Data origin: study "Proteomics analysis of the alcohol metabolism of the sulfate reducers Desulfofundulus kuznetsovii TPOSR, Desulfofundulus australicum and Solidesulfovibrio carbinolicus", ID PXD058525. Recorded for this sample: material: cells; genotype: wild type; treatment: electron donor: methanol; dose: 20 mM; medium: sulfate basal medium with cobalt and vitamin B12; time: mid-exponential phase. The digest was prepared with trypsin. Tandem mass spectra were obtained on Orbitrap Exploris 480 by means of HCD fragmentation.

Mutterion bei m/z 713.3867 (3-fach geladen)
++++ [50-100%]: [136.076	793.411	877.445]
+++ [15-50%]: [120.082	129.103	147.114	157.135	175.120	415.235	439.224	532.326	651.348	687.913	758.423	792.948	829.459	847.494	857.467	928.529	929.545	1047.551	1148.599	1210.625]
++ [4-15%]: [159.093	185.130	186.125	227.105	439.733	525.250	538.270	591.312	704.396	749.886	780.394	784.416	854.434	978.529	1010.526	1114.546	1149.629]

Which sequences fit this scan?
HPALLPEAVYGLPELYAER (confidence 0.99)

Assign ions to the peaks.
y7: 877.445
Imm-Y: 136.076
b8: 829.459
b9: 928.529
y7++: 439.224
y9: 1047.551
y10: 1210.625
b5: 532.326
y5: 651.348
b7: 758.423
int. AL-CO: 157.135
y1: 175.120
b8++: 415.235
int. PE: 227.105
y6: 780.394
y4: 538.270
int. AL: 185.130

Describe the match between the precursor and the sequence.
m/z (calc) = 713.3809; error = +8.2 ppm.

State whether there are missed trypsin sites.
No site was missed.

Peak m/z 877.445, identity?
Identity of m/z 877.445: y7 - the last 7 residues (PELYAER), charge 1+.

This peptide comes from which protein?
N-acetyl-gamma-glutamyl-phosphate reductase (argC, A0A4P6HQL1, Solidesulfovibrio carbinolicus), residues 124 to 142.